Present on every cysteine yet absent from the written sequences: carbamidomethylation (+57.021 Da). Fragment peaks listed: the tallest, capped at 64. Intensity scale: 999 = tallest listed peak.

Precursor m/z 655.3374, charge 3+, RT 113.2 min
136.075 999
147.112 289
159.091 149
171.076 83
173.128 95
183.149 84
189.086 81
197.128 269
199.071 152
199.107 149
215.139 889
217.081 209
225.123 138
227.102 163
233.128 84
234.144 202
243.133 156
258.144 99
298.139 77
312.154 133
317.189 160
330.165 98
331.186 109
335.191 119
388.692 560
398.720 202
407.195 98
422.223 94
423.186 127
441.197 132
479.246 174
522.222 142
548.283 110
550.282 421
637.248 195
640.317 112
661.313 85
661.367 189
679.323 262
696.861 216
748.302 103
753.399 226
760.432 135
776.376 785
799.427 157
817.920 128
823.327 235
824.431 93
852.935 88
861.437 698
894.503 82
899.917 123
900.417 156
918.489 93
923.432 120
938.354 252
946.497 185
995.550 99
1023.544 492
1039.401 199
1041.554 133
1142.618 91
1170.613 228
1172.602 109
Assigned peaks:
y1 +K 147.112
y2 +S 234.144
y3 +T 335.191
y4 +S 422.223
y5 +G 479.246
y6 +A 550.282
y7 +E 679.323
y8 +P 776.376
y8(2+) 388.692
y12(2+) 640.317
y13(2+) +L 696.861
y14(2+) +L 753.399
y15(2+) +E 817.920
y16(2+) +S 861.437
b2 +EL 243.133
b3 +S 330.165
b9 1041.554
y7-18 661.313
b2-18 225.123
b3-18 312.154
b4-18 441.197
b8-18 894.503
b9-18 1023.544
b10-18 1170.613
a2 215.139
int. ST-18 171.076
int. ST 189.086
int. SE-18 199.071
int. PE-28 199.107
int. SE 217.081
int. PE 227.102
int. PEA 298.139
Leading candidate: ELSELLRAEFPEAGSTSK
ID confidence: 99%
Modified residues: none | Formula: C85H138N22O31 | Monoisotopic mass: 1962.9898 Da | Precursor error: +0.3 ppm | Bonds covered: 14 of 17 | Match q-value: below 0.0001 | Order not fixed by the main ion series: E1-L2, R7-E9
Another precursor seems to contribute: YPIEHGIITNWDDMEK [z=3] - y3 407.195, y4 522.222, y5 637.248, y6 823.327

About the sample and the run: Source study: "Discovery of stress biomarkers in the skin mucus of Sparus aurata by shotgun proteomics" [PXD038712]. This sample is of Sparus aurata origin. Digestion: trypsin. The instrument was Q Exactive.